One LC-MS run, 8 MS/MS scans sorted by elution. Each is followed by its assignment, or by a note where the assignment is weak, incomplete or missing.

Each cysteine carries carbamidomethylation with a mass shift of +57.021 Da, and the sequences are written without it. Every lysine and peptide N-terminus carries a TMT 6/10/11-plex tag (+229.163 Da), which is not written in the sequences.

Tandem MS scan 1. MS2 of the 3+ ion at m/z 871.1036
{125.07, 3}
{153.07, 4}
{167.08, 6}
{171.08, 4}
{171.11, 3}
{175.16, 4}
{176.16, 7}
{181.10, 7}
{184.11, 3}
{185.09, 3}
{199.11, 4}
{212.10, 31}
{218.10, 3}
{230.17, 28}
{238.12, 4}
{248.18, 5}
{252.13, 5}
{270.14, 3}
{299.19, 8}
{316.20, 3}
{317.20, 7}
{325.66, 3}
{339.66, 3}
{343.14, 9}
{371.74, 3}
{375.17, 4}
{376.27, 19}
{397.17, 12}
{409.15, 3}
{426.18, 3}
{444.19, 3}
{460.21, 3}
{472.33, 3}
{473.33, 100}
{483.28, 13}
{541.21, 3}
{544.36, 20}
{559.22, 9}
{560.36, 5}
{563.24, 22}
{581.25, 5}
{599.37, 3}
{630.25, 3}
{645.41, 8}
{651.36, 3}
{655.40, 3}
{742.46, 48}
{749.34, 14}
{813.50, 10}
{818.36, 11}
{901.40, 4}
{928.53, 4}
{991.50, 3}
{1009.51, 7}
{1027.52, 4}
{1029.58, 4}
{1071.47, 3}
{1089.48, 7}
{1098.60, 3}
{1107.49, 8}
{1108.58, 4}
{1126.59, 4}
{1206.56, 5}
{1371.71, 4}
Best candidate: S[Phospho]PSPASTSTVPNM[Oxidation]TDAPTAPK
Assignment confidence: medium, 80%
Other contenders: SPS[Phospho]PASTSTVPNM[Oxidation]TDAPTAPK (very low, 5%)
Too few site-determining ions to place the modification firmly.
Protein match: Little elongation complex subunit 2 (ICE2, Q659A1)
Annotated peaks for the first candidate:
{125.07, 3} <?>
{153.07, 4} <?>
{167.08, 6} <int(PS-H2O)>
{171.08, 4} <?>
{171.11, 3} <int(PT-CO)>
{175.16, 4} <?>
{176.16, 7} <?>
{181.10, 7} <int(PT-H2O)>
{184.11, 3} <int(PN-CO)>
{185.09, 3} <int(PS)>
{199.11, 4} <int(PT)>
{212.10, 31} <int(PN)>
{218.10, 3} <?>
{230.17, 28} <intact tag>
{238.12, 4} <?>
{248.18, 5} <?>
{252.13, 5} <int(APT-H2O)>
{270.14, 3} <int(APT)>
{299.19, 8} <?>
{316.20, 3} <?>
{317.20, 7} <?>
{325.66, 3} <?>
{339.66, 3} <?>
{343.14, 9} <?>
{371.74, 3} <y5++>
{375.17, 4} <?>
{376.27, 19} <y1>
{397.17, 12} <b1>
{409.15, 3} <?>
{426.18, 3} <?>
{444.19, 3} <?>
{460.21, 3} <?>
{472.33, 3} <?>
{473.33, 100} <y2>
{483.28, 13} <b3-H3PO4>
{541.21, 3} <?>
{544.36, 20} <y3>
{559.22, 9} <?>
{560.36, 5} <?>
{563.24, 22} <b3-H2O>
{581.25, 5} <b3>
{599.37, 3} <?>
{630.25, 3} <?>
{645.41, 8} <y4>
{651.36, 3} <b5-H3PO4>
{655.40, 3} <?>
{742.46, 48} <y5>
{749.34, 14} <b5>
{813.50, 10} <y6>
{818.36, 11} <b6-H2O>
{901.40, 4} <?>
{928.53, 4} <y7>
{991.50, 3} <?>
{1009.51, 7} <?>
{1027.52, 4} <b9-H3PO4>
{1029.58, 4} <y8>
{1071.47, 3} <?>
{1089.48, 7} <?>
{1098.60, 3} <?>
{1107.49, 8} <b9-H2O>
{1108.58, 4} <?>
{1126.59, 4} <b10-H3PO4>
{1206.56, 5} <b10-H2O>
{1371.71, 4} <?>

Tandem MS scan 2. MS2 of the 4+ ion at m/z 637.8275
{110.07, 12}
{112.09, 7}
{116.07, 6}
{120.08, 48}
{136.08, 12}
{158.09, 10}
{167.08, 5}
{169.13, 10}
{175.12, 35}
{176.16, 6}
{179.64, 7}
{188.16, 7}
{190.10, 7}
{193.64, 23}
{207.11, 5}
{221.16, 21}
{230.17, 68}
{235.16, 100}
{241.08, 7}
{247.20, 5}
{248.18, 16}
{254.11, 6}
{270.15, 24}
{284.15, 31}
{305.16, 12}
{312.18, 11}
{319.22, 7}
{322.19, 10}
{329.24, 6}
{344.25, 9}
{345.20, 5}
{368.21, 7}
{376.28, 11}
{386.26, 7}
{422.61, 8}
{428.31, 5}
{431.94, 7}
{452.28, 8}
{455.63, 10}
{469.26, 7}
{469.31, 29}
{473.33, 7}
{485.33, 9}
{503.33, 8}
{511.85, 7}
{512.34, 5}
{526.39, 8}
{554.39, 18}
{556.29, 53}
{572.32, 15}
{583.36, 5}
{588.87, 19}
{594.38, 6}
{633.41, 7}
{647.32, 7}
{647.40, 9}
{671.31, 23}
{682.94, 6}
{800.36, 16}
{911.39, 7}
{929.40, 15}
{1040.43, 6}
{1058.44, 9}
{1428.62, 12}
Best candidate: RT[Phospho]PVKPSSVEEEDSFFR
Assignment confidence: high, 99%
Modifications: phosphorylation on T2
Calculated mass: 2547.2776 Da
Cleavages seen: 11 of 16
Protein match: AF4/FMR2 family member 4 (AFF4, Q9UHB7)
Annotated peaks:
{110.07, 12} <?>
{112.09, 7} <Imm-R-NH3>
{116.07, 6} <?>
{120.08, 48} <Imm-F>
{136.08, 12} <?>
{158.09, 10} <y1-NH3>
{167.08, 5} <?>
{169.13, 10} <?>
{175.12, 35} <y1>
{176.16, 6} <?>
{179.64, 7} <?>
{188.16, 7} <?>
{190.10, 7} <?>
{193.64, 23} <b1++>
{207.11, 5} <?>
{221.16, 21} <?>
{230.17, 68} <?>
{235.16, 100} <b2-H3PO4++>
{241.08, 7} <?>
{247.20, 5} <?>
{248.18, 16} <?>
{254.11, 6} <?>
{270.15, 24} <?>
{284.15, 31} <b2++>
{305.16, 12} <y2-NH3>
{312.18, 11} <?>
{319.22, 7} <?>
{322.19, 10} <y2>
{329.24, 6} <?>
{344.25, 9} <?>
{345.20, 5} <?>
{368.21, 7} <?>
{376.28, 11} <?>
{386.26, 7} <?>
{422.61, 8} <?>
{428.31, 5} <?>
{431.94, 7} <?>
{452.28, 8} <?>
{455.63, 10} <?>
{469.26, 7} <y3>
{469.31, 29} <b2-H3PO4>
{473.33, 7} <?>
{485.33, 9} <?>
{503.33, 8} <?>
{511.85, 7} <b5-H3PO4++>
{512.34, 5} <?>
{526.39, 8} <?>
{554.39, 18} <int(PVK)>
{556.29, 53} <y4>
{572.32, 15} <?>
{583.36, 5} <?>
{588.87, 19} <?>
{594.38, 6} <?>
{633.41, 7} <?>
{647.32, 7} <?>
{647.40, 9} <b8-H3PO4++>
{671.31, 23} <y5>
{682.94, 6} <?>
{800.36, 16} <y6>
{911.39, 7} <y7-H2O>
{929.40, 15} <y7>
{1040.43, 6} <y8-H2O>
{1058.44, 9} <y8>
{1428.62, 12} <y12>

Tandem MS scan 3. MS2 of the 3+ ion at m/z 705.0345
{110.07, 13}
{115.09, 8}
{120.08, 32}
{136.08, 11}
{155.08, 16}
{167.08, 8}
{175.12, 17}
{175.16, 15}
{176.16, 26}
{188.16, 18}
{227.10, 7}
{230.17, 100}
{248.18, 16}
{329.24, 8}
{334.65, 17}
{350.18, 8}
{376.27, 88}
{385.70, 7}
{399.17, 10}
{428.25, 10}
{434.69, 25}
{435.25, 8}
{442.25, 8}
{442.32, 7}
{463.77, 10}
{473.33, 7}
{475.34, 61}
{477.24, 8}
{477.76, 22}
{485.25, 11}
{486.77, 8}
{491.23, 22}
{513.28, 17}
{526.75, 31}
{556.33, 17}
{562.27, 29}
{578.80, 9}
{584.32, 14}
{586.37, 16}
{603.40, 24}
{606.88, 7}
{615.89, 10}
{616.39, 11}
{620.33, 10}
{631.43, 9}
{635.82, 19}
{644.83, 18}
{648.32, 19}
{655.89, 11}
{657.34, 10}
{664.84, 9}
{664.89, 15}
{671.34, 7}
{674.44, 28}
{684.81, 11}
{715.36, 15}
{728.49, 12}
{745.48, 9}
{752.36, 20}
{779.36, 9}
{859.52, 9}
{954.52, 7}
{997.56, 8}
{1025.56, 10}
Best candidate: VVGLY[Phospho]RLCGS[Phospho]AAVK picked at isotope +2
Assignment confidence: low, 45%
Annotated peaks:
{110.07, 13} <?>
{115.09, 8} <?>
{120.08, 32} <?>
{136.08, 11} <Imm-Y>
{155.08, 16} <?>
{167.08, 8} <?>
{175.12, 17} <?>
{175.16, 15} <?>
{176.16, 26} <?>
{188.16, 18} <?>
{227.10, 7} <?>
{230.17, 100} <intact tag>
{248.18, 16} <?>
{329.24, 8} <b1>
{334.65, 17} <?>
{350.18, 8} <?>
{376.27, 88} <y1>
{385.70, 7} <?>
{399.17, 10} <?>
{428.25, 10} <?>
{434.69, 25} <?>
{435.25, 8} <?>
{442.25, 8} <?>
{442.32, 7} <?>
{463.77, 10} <?>
{473.33, 7} <?>
{475.34, 61} <y2>
{477.24, 8} <?>
{477.76, 22} <?>
{485.25, 11} <?>
{486.77, 8} <?>
{491.23, 22} <?>
{513.28, 17} <?>
{526.75, 31} <?>
{556.33, 17} <?>
{562.27, 29} <?>
{578.80, 9} <?>
{584.32, 14} <?>
{586.37, 16} <?>
{603.40, 24} <?>
{606.88, 7} <?>
{615.89, 10} <?>
{616.39, 11} <?>
{620.33, 10} <?>
{631.43, 9} <?>
{635.82, 19} <b8++>
{644.83, 18} <?>
{648.32, 19} <?>
{655.89, 11} <?>
{657.34, 10} <?>
{664.84, 9} <?>
{664.89, 15} <?>
{671.34, 7} <?>
{674.44, 28} <?>
{684.81, 11} <?>
{715.36, 15} <?>
{728.49, 12} <?>
{745.48, 9} <?>
{752.36, 20} <?>
{779.36, 9} <?>
{859.52, 9} <?>
{954.52, 7} <?>
{997.56, 8} <?>
{1025.56, 10} <?>

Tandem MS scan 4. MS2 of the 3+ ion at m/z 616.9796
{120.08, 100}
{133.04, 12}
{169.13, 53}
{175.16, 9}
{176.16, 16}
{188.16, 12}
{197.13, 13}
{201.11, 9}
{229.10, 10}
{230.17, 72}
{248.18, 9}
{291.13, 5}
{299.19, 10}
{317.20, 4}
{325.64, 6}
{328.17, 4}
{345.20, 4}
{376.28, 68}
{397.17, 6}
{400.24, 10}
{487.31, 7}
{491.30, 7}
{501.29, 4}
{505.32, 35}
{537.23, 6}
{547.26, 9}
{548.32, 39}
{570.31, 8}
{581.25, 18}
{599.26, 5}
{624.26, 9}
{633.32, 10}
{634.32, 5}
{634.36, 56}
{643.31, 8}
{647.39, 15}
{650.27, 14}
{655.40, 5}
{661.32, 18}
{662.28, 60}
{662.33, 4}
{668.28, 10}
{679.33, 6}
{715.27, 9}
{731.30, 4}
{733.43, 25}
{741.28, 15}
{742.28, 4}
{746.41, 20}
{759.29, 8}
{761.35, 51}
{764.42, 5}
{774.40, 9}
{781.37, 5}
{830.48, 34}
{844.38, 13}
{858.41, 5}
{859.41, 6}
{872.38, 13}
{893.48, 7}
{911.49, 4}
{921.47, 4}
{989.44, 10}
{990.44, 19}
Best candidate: ST[Phospho]TCLFPVEEK
Assignment confidence: low, 60%
Other contenders: S[Phospho]TTCLFPVEEK (low, 40%)
Too few site-determining ions to place the modification firmly.
Protein match: Glutamine--fructose-6-phosphate aminotransferase [isomerizing] 1 (GFPT1, Q06210)
Annotated peaks for the first candidate:
{120.08, 100} <Imm-F>
{133.04, 12} <Imm-C(cam)>
{169.13, 53} <int(PV-CO)>
{175.16, 9} <?>
{176.16, 16} <?>
{188.16, 12} <?>
{197.13, 13} <int(PV)>
{201.11, 9} <?>
{229.10, 10} <?>
{230.17, 72} <intact tag>
{248.18, 9} <?>
{291.13, 5} <?>
{299.19, 10} <?>
{317.20, 4} <b1>
{325.64, 6} <?>
{328.17, 4} <?>
{345.20, 4} <?>
{376.28, 68} <y1>
{397.17, 6} <?>
{400.24, 10} <b2-H3PO4>
{487.31, 7} <y2-H2O>
{491.30, 7} <?>
{501.29, 4} <b3-H3PO4>
{505.32, 35} <y2>
{537.23, 6} <?>
{547.26, 9} <?>
{548.32, 39} <?>
{570.31, 8} <?>
{581.25, 18} <b3-H2O>
{599.26, 5} <b3>
{624.26, 9} <?>
{633.32, 10} <?>
{634.32, 5} <?>
{634.36, 56} <y3>
{643.31, 8} <?>
{647.39, 15} <?>
{650.27, 14} <?>
{655.40, 5} <?>
{661.32, 18} <b4-H3PO4>
{662.28, 60} <?>
{662.33, 4} <?>
{668.28, 10} <?>
{679.33, 6} <?>
{715.27, 9} <?>
{731.30, 4} <a4>
{733.43, 25} <y4>
{741.28, 15} <b4-H2O>
{742.28, 4} <?>
{746.41, 20} <?>
{759.29, 8} <b4>
{761.35, 51} <?>
{764.42, 5} <?>
{774.40, 9} <b5-H3PO4>
{781.37, 5} <?>
{830.48, 34} <y5>
{844.38, 13} <a5>
{858.41, 5} <?>
{859.41, 6} <?>
{872.38, 13} <b5>
{893.48, 7} <?>
{911.49, 4} <?>
{921.47, 4} <b6-H3PO4>
{989.44, 10} <?>
{990.44, 19} <?>

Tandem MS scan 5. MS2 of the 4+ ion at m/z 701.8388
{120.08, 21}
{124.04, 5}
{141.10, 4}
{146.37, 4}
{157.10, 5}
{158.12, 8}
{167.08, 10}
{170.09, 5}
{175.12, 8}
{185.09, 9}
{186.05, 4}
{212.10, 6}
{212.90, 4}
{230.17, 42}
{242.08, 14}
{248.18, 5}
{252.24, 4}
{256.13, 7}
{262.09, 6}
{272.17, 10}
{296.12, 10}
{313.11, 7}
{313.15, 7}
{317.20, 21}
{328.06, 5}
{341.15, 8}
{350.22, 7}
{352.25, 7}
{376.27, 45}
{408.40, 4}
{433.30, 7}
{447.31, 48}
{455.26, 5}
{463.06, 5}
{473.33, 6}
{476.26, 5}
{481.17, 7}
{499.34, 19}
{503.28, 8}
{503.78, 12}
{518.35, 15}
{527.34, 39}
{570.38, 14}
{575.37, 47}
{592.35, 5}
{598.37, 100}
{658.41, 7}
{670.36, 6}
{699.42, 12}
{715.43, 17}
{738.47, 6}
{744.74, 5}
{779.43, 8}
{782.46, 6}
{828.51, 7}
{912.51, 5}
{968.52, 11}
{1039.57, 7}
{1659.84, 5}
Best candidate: SPLAPSEGAGS[Phospho]DVFDGDLGM[Oxidation]GAAK picked at isotope +1
Assignment confidence: fairly high, 90%
Modifications: phosphorylation on S11 and oxidation on M20
Calculated mass: 2802.3189 Da
Cleavages seen: 11 of 23
Protein match: Receptor tyrosine-protein kinase erbB-2 (ERBB2, P04626)
Annotated peaks:
{120.08, 21} <Imm-F>
{124.04, 5} <?>
{141.10, 4} <?>
{146.37, 4} <?>
{157.10, 5} <int(PS-CO)>
{158.12, 8} <?>
{167.08, 10} <int(PS-H2O)>
{170.09, 5} <?>
{175.12, 8} <?>
{185.09, 9} <int(PS)>
{186.05, 4} <?>
{212.10, 6} <?>
{212.90, 4} <?>
{230.17, 42} <intact tag>
{242.08, 14} <?>
{248.18, 5} <?>
{252.24, 4} <?>
{256.13, 7} <int(APS)>
{262.09, 6} <int(GM[Oxidation]G)>
{272.17, 10} <?>
{296.12, 10} <?>
{313.11, 7} <?>
{313.15, 7} <?>
{317.20, 21} <b1>
{328.06, 5} <?>
{341.15, 8} <?>
{350.22, 7} <?>
{352.25, 7} <?>
{376.27, 45} <y1>
{408.40, 4} <?>
{433.30, 7} <?>
{447.31, 48} <y2>
{455.26, 5} <?>
{463.06, 5} <?>
{473.33, 6} <?>
{476.26, 5} <?>
{481.17, 7} <?>
{499.34, 19} <a3>
{503.28, 8} <?>
{503.78, 12} <?>
{518.35, 15} <y3>
{527.34, 39} <b3>
{570.38, 14} <a4>
{575.37, 47} <y4>
{592.35, 5} <?>
{598.37, 100} <b4>
{658.41, 7} <y5-CH4SO>
{670.36, 6} <?>
{699.42, 12} <?>
{715.43, 17} <y6-CH4SO>
{738.47, 6} <?>
{744.74, 5} <?>
{779.43, 8} <y6>
{782.46, 6} <b6>
{828.51, 7} <y7-CH4SO>
{912.51, 5} <?>
{968.52, 11} <b8>
{1039.57, 7} <b9>
{1659.84, 5} <?>

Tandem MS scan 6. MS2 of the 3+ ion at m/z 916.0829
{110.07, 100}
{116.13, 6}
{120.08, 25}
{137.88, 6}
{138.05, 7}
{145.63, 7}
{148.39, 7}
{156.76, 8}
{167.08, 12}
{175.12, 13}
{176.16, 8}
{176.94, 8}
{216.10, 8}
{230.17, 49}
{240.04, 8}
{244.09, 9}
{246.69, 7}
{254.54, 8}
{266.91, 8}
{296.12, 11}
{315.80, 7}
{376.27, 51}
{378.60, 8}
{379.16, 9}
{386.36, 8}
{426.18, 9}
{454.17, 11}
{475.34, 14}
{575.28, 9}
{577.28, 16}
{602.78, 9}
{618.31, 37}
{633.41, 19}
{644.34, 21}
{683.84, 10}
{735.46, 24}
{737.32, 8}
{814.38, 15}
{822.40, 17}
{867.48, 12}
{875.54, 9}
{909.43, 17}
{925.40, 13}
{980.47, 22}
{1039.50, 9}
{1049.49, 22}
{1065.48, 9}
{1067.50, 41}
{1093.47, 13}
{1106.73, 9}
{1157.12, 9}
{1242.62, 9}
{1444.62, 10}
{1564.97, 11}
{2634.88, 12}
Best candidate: ESMCSTPAFPVS[Phospho]PET[Phospho]PYVK picked at isotope +1
Assignment confidence: fairly high, 90%
Modifications: phosphorylation on S12 and phosphorylation on T15
Calculated mass: 2744.2286 Da
Cleavages seen: 7 of 18
Protein match: Tensin-3 (TNS3, Q68CZ2)
Annotated peaks:
{110.07, 100} <?>
{116.13, 6} <?>
{120.08, 25} <Imm-F>
{137.88, 6} <?>
{138.05, 7} <?>
{145.63, 7} <?>
{148.39, 7} <?>
{156.76, 8} <?>
{167.08, 12} <?>
{175.12, 13} <?>
{176.16, 8} <?>
{176.94, 8} <?>
{216.10, 8} <?>
{230.17, 49} <intact tag>
{240.04, 8} <?>
{244.09, 9} <?>
{246.69, 7} <?>
{254.54, 8} <?>
{266.91, 8} <?>
{296.12, 11} <?>
{315.80, 7} <?>
{376.27, 51} <y1>
{378.60, 8} <?>
{379.16, 9} <?>
{386.36, 8} <?>
{426.18, 9} <?>
{454.17, 11} <?>
{475.34, 14} <y2>
{575.28, 9} <?>
{577.28, 16} <b3>
{602.78, 9} <?>
{618.31, 37} <?>
{633.41, 19} <?>
{644.34, 21} <?>
{683.84, 10} <?>
{735.46, 24} <y4>
{737.32, 8} <b4>
{814.38, 15} <?>
{822.40, 17} <?>
{867.48, 12} <?>
{875.54, 9} <?>
{909.43, 17} <?>
{925.40, 13} <b6>
{980.47, 22} <?>
{1039.50, 9} <?>
{1049.49, 22} <?>
{1065.48, 9} <a8>
{1067.50, 41} <?>
{1093.47, 13} <b8>
{1106.73, 9} <?>
{1157.12, 9} <?>
{1242.62, 9} <?>
{1444.62, 10} <?>
{1564.97, 11} <?>
{2634.88, 12} <?>

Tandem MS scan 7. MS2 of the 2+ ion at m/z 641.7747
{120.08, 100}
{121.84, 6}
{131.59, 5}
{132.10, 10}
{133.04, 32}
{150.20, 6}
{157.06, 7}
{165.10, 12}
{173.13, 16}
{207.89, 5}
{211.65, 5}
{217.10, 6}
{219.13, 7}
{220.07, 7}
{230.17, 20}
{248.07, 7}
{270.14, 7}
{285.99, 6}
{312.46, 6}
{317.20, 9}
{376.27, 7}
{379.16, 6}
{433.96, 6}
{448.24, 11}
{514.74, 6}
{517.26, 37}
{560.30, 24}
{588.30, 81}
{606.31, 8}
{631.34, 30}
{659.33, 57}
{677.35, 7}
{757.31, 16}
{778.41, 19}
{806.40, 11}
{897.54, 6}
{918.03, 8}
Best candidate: SMS[Phospho]AAFCSL
Assignment confidence: high, 99%
Modifications: phosphorylation on S3
Calculated mass: 1281.5338 Da
Cleavages seen: 6 of 8
Protein match: Ras and Rab interactor 1 (RIN1, Q13671)
Annotated peaks:
{120.08, 100} <Imm-F>
{121.84, 6} <?>
{131.59, 5} <?>
{132.10, 10} <y1>
{133.04, 32} <Imm-C(cam)>
{150.20, 6} <?>
{157.06, 7} <?>
{165.10, 12} <?>
{173.13, 16} <?>
{207.89, 5} <?>
{211.65, 5} <?>
{217.10, 6} <?>
{219.13, 7} <y2>
{220.07, 7} <int(CS-CO)>
{230.17, 20} <intact tag>
{248.07, 7} <int(CS)>
{270.14, 7} <?>
{285.99, 6} <?>
{312.46, 6} <?>
{317.20, 9} <b1>
{376.27, 7} <?>
{379.16, 6} <y3>
{433.96, 6} <?>
{448.24, 11} <b2>
{514.74, 6} <?>
{517.26, 37} <b3-H3PO4>
{560.30, 24} <?>
{588.30, 81} <b4-H3PO4>
{606.31, 8} <?>
{631.34, 30} <?>
{659.33, 57} <b5-H3PO4>
{677.35, 7} <?>
{757.31, 16} <b5>
{778.41, 19} <?>
{806.40, 11} <b6-H3PO4>
{897.54, 6} <?>
{918.03, 8} <?>

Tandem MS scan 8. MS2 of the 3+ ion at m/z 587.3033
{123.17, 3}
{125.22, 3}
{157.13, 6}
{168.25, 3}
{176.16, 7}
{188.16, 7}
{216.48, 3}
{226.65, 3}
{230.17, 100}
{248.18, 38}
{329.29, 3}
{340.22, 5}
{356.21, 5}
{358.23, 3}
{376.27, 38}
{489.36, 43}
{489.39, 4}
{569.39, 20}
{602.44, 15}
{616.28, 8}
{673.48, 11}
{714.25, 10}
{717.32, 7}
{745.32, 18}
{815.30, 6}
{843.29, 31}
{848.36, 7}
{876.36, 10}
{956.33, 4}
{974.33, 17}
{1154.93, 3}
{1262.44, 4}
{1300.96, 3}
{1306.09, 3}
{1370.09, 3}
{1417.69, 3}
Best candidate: SDS[Phospho]DEMLAILK
Assignment confidence: medium, 65%
Other contenders: S[Phospho]DSDEMLAILK (very low, 35%)
Too few site-determining ions to place the modification firmly.
Protein match: Transcriptional regulator ATRX (ATRX, P46100)
Annotated peaks for the first candidate:
{123.17, 3} <?>
{125.22, 3} <?>
{157.13, 6} <?>
{168.25, 3} <?>
{176.16, 7} <?>
{188.16, 7} <?>
{216.48, 3} <?>
{226.65, 3} <?>
{230.17, 100} <intact tag>
{248.18, 38} <?>
{329.29, 3} <?>
{340.22, 5} <?>
{356.21, 5} <?>
{358.23, 3} <?>
{376.27, 38} <y1>
{489.36, 43} <y2>
{489.39, 4} <?>
{569.39, 20} <?>
{602.44, 15} <y3>
{616.28, 8} <b4-H3PO4>
{673.48, 11} <y4>
{714.25, 10} <b4>
{717.32, 7} <?>
{745.32, 18} <b5-H3PO4>
{815.30, 6} <a5>
{843.29, 31} <b5>
{848.36, 7} <?>
{876.36, 10} <b6-H3PO4>
{956.33, 4} <b6-H2O>
{974.33, 17} <b6>
{1154.93, 3} <?>
{1262.44, 4} <?>
{1300.96, 3} <?>
{1306.09, 3} <?>
{1370.09, 3} <?>
{1417.69, 3} <?>

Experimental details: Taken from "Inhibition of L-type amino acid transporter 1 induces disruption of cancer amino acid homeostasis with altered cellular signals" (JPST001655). Material from Homo sapiens was analysed. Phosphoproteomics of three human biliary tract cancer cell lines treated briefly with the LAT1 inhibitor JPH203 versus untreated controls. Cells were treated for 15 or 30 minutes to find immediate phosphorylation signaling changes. Tryptic phosphopeptides enriched by Fe(III)-IMAC, TMT 10-plex labeled, mixed, high pH C18 fractionated; nano LC-MS/MS on Q Exactive, MS2-based TMT quantitation. Conditions of this sample: material: biliary tract cancer cells; strain: KKU-100; time: 30 min; extract: Fe(III)-IMAC phosphopeptide enrichment. The sample was digested using trypsin. Source instrument: Q Exactive.